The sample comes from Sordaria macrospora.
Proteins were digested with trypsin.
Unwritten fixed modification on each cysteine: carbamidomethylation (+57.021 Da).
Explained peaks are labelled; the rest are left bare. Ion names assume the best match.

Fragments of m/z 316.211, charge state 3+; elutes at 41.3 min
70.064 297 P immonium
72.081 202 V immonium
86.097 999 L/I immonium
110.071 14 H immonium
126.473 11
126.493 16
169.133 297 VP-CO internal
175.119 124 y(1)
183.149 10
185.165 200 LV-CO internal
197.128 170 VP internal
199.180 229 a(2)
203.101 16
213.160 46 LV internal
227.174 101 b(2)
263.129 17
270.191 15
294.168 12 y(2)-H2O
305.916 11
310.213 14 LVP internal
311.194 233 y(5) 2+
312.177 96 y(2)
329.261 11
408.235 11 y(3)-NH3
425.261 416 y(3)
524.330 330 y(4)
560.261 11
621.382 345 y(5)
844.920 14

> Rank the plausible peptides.
LLVPVLHR
Estimated probability: 99%
Alternative assignments: none

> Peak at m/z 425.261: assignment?
Peak m/z 425.261 -> y(3): the last 3 residues (LHR), charge 1+.

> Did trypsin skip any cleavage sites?
No missed sites.